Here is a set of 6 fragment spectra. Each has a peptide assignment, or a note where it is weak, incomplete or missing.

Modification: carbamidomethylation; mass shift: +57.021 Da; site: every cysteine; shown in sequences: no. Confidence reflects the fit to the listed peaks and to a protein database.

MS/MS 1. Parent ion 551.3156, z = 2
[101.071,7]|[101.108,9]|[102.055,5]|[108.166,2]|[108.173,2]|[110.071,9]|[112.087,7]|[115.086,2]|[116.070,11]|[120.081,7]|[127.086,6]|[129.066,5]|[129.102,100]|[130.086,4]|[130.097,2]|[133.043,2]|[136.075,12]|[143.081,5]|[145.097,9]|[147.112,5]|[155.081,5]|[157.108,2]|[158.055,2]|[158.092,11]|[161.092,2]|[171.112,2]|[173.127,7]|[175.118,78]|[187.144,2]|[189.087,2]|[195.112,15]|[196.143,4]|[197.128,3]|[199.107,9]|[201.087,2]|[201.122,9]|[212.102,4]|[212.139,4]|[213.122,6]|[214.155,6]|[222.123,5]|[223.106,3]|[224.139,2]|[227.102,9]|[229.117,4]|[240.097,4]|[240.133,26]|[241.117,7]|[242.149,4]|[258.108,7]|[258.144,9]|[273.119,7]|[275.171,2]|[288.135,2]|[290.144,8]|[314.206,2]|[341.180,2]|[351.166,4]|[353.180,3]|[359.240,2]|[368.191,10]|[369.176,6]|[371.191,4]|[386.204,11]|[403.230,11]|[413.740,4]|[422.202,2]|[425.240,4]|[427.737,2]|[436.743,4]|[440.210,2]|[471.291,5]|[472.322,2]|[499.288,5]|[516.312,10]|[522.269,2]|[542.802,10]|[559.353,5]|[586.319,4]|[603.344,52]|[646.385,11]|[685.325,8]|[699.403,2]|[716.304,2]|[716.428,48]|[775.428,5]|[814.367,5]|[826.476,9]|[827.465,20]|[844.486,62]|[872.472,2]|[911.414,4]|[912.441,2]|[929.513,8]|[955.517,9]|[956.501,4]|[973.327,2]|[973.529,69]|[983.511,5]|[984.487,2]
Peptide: KLSEQLQQK
Estimated confidence: likely, 80%
Also possible: another sequence or form, long shot, 20%
Precursor neutral mass: 1100.617 Da
Assignments:
147.112: y1 +K
275.171: y2 +Q
403.230: y3 +Q
516.312: y4 +L
973.529: y8
586.319: b5
699.403: b6 +L
827.465: b7 +Q
955.517: b8 +Q
129.102: y1-H2O
130.086: y1-NH3
258.144: y2-NH3
386.204: y3-NH3
499.288: y4-NH3
956.501: y8-NH3
101.108: a1
542.802: prec-NH3²⁺
101.071: immonium Q
102.055: immonium E

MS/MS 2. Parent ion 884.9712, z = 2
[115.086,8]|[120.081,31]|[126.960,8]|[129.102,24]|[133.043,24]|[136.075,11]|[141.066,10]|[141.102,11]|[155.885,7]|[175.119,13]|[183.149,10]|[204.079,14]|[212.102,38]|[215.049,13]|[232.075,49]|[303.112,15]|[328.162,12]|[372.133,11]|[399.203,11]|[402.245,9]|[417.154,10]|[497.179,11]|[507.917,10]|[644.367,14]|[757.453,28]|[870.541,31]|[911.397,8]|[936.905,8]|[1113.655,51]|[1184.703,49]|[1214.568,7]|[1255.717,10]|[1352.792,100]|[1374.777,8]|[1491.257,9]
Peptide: ACANPAAGSVILLENLR
Estimated confidence: near certain, 99%
Also possible: none
Modified residues: only the fixed ones; Molecular formula: C75H129N23O24S; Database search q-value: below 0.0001; From protein: Phosphoglycerate kinase 1 (PGK1, P00558); Precursor neutral mass: 1767.928 Da
Assignments:
175.119: y1 +R
402.245: y3 +NL
644.367: y5 +LE
757.453: y6 +L
870.541: y7 +I
1113.655: y10 +GSV
1184.703: y11 +A
1255.717: y12 +A
1352.792: y13 +P
232.075: b2 +AC
303.112: b3 +A
417.154: b4 +N
497.179: b5-NH3
204.079: a2
212.102: internal NP
133.043: immonium C(cam)

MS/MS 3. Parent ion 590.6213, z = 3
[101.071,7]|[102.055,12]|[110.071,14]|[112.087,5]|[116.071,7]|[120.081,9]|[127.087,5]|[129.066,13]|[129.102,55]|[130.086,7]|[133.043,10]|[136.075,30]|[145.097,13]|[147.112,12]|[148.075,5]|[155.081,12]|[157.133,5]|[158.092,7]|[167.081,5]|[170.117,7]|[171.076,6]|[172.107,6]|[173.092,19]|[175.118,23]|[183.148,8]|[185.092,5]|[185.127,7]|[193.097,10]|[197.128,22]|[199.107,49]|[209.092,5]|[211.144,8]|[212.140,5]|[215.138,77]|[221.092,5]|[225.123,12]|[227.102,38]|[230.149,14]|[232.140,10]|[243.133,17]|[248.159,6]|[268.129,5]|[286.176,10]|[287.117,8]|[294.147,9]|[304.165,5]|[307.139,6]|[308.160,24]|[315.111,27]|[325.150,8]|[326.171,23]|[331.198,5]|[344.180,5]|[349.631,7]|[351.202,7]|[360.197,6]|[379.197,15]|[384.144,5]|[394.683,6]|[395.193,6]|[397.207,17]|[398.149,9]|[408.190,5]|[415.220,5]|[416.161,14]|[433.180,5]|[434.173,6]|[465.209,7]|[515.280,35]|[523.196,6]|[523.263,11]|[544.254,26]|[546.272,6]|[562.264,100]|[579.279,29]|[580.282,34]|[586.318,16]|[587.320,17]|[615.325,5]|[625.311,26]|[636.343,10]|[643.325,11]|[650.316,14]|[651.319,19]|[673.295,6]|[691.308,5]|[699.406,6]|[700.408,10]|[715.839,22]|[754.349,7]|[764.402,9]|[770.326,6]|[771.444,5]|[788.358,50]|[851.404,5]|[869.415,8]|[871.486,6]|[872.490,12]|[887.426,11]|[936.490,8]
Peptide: IPEPGCTKVPEPGCTK
Estimated confidence: near certain, 99%
Also possible: none
Modified residues: only the fixed ones; Molecular formula: C75H124N20O25S2; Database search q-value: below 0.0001; From protein: Small proline-rich protein 3 (SPRR3, Q9UBC9); Precursor neutral mass: 1768.842 Da
Assignments:
147.112: y1 +K
248.159: y2 +T
408.190: y3 +C
465.209: y4 +G
562.264: y5 +P
691.308: y6 +E
788.358: y7 +P
394.683: y7²⁺
887.426: y8 +V
715.839: y13²⁺
211.144: b2 +IP
129.102: y1-H2O
130.086: y1-NH3
230.149: y2-H2O
116.071: y2-NH3²⁺
544.254: y5-H2O
673.295: y6-H2O
869.415: y8-H2O
183.148: a2
308.160: internal VPE-H2O
315.111: internal PGC
326.171: internal VPE
416.161: internal PGCT
643.325: internal PGCTKV
102.055: immonium E
133.043: immonium C(cam)

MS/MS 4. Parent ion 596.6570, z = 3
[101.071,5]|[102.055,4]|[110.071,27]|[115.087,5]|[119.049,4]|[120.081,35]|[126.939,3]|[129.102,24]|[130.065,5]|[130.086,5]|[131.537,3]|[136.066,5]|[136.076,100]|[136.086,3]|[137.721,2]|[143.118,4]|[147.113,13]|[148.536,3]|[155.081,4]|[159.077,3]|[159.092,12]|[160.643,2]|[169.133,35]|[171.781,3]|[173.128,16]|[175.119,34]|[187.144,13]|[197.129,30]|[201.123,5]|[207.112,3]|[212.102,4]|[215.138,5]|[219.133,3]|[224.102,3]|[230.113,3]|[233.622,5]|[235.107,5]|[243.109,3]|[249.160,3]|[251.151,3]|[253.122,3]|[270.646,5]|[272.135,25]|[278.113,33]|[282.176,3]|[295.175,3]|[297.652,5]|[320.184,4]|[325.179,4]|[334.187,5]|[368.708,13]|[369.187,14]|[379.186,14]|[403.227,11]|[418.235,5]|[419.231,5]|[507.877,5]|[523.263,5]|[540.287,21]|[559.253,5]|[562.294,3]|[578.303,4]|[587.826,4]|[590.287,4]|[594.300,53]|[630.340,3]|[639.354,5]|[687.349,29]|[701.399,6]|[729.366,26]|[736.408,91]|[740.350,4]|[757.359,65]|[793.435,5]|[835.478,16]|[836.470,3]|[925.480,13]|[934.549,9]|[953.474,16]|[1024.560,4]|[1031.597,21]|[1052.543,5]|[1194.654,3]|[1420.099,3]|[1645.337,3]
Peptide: RDPPQYPVVPVHLDR
Estimated confidence: near certain, 99%
Also possible: none
Modified residues: none; Molecular formula: C81H126N24O22; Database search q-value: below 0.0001; From protein: Non-secretory ribonuclease (RNASE2, P10153); Precursor neutral mass: 1786.949 Da
Assignments:
175.119: y1 +R
403.227: y3 +LD
540.287: y4 +H
270.646: y4²⁺
639.354: y5 +V
320.184: y5²⁺
736.408: y6 +P
368.708: y6²⁺
835.478: y7 +V
418.235: y7²⁺
934.549: y8 +V
1031.597: y9 +P
1194.654: y10 +Y
272.135: b2 +RD
369.187: b3 +P
233.622: b4²⁺ +P
594.300: b5 +Q
297.652: b5²⁺
757.359: b6 +Y
379.186: b6²⁺
953.474: b8 +PV
1052.543: b9 +V
523.263: y4-NH3
729.366: a6
925.480: a8
1024.560: a9
169.133: internal PV-CO
197.129: internal PV
251.151: internal HL
334.187: internal PVH
562.294: internal PVHLD
101.071: immonium Q
110.071: immonium H
136.076: immonium Y

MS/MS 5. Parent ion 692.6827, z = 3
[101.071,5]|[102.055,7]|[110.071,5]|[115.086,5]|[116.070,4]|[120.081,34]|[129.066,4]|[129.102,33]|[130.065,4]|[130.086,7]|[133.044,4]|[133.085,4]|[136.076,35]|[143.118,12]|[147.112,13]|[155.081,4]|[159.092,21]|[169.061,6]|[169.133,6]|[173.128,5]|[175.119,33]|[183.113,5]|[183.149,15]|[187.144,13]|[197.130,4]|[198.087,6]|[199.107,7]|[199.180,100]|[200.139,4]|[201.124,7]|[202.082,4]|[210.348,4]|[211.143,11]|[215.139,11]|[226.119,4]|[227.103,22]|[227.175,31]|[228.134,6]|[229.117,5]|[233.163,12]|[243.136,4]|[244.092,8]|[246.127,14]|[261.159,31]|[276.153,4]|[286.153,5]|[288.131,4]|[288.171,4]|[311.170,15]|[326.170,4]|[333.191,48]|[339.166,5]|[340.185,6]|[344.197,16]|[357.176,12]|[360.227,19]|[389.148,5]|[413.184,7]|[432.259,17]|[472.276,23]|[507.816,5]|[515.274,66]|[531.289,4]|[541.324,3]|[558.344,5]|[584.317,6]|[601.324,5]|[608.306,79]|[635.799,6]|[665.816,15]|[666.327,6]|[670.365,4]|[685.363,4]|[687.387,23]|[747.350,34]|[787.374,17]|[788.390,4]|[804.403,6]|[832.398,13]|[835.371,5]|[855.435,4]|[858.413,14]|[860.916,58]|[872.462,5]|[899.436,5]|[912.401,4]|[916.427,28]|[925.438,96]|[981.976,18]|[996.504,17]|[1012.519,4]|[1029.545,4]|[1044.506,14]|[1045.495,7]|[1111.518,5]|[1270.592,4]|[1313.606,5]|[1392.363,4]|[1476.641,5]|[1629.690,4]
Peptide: IIEGGIYDADLNDERVQR
Estimated confidence: near certain, 99%
Also possible: none
Modified residues: none; Molecular formula: C88H142N26O32; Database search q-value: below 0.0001; From protein: Cystatin-SA (CST2, P09228); Precursor neutral mass: 2075.026 Da
Assignments:
175.119: y1 +R
558.344: y4 +RVQ
687.387: y5 +E
344.197: y5²⁺
1029.545: y8 +LND
515.274: y8²⁺
608.306: y10²⁺ +AD
665.816: y11²⁺ +D
747.350: y12²⁺ +Y
832.398: y14²⁺ +GI
860.916: y15²⁺ +G
925.438: y16²⁺ +E
981.976: y17²⁺ +I
227.175: b2 +II
286.153: y2-NH3
541.324: y4-NH3
670.365: y5-NH3
899.436: y7-NH3
1012.519: y8-NH3
1313.606: y11-NH3
916.427: y16-H2O²⁺
199.180: a2
200.139: internal LN-CO
201.124: internal DL-CO
228.134: internal LN
229.117: internal DL
244.092: internal EGG
357.176: internal IEGG
101.071: immonium Q
102.055: immonium E
136.076: immonium Y

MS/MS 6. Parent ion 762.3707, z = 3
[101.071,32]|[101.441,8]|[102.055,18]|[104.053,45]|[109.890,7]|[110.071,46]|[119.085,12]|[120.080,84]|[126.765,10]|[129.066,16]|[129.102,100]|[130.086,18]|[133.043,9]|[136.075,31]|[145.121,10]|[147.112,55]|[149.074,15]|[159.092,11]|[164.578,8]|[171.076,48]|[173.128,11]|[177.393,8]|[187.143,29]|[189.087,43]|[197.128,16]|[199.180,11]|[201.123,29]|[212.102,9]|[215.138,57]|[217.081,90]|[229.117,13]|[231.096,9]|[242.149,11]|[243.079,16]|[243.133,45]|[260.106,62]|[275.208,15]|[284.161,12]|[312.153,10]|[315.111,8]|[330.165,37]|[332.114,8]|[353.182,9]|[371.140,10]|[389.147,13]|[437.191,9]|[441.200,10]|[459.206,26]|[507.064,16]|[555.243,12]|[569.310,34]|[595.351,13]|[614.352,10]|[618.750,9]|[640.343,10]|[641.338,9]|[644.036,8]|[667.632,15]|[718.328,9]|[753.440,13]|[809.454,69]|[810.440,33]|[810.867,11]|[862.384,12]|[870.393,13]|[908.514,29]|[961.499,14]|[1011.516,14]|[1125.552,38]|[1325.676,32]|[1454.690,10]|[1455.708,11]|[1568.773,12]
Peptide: TDLEMQIESLNEELAYMKK
Estimated confidence: near certain, 99%
Also possible: none
Modified residues: none; Molecular formula: C98H161N23O35S2; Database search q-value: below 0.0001; Precursor neutral mass: 2284.090 Da
Assignments:
147.112: y1 +K
275.208: y2 +K
569.310: y4 +YM
640.343: y5 +A
753.440: y6 +L
1011.516: y8 +EE
1125.552: y9 +N
1325.676: y11 +SL
217.081: b2 +TD
330.165: b3 +L
459.206: b4 +E
129.102: y1-H2O
130.086: y1-NH3
312.153: b3-H2O
441.200: b4-H2O
189.087: a2
371.140: internal EMQ-H2O
389.147: internal EMQ
101.071: immonium Q
102.055: immonium E
104.053: immonium M
136.075: immonium Y

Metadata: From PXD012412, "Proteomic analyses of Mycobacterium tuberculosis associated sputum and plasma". The study's record names Mycobacterium tuberculosis and Homo sapiens. Proteomic survey of sputum and blood plasma from people with active tuberculosis, latent tuberculosis and healthy individuals, aiming to find biomarkers that distinguish infection outcomes. Proteins digested by filter-aided sample preparation (FASP) with trypsin; shotgun LC-MS/MS on an Ultimate 3000 nano-LC coupled to a Q Exactive mass spectrometer, data-dependent acquisition. The peptides come from proteins digested with trypsin. Mass spectrometer: Q Exactive. Fragmentation method: HCD.